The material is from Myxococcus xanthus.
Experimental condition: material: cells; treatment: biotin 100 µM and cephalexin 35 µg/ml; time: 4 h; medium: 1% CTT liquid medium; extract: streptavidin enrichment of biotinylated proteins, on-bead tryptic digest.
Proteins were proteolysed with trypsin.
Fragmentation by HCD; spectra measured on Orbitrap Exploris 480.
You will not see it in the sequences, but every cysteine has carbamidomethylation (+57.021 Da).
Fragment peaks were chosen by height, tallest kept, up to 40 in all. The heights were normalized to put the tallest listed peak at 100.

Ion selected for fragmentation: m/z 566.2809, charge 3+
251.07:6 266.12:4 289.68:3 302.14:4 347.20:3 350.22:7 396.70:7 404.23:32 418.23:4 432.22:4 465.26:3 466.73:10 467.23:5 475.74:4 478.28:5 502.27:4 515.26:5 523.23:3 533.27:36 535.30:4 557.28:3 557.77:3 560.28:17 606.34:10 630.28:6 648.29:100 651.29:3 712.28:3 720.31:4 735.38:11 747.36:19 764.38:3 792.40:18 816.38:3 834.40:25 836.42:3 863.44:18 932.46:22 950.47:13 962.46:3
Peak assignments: 648.29 [y6] | 533.27 [y5] | 404.23 [y4] | 834.40 [y8] | 932.46 [b10-H2O] | 747.36 [y7] | 863.44 [b9] | 792.40 [b8] | 560.28 [parent-H2O+++] | 950.47 [b10] | 735.38 [b7] | 606.34 [b6] | 466.73 [b10-H2O++] | 350.22 [b3] | 396.70 [b8++] | 630.28 [y6-H2O] | 478.28 [b4] | 515.26 [y5-H2O] | 266.12 [internal HQ] | 302.14 [internal SVD] | 475.74 [b10++] | 535.30 [b5] | 347.20 [y3] | 962.46 [y10] | 816.38 [y8-H2O]
Proposed peptide: LVHQGAEGASVDEGTAR (confidence 0.99)
Mods: none
Chemical formula: C69H113N23O27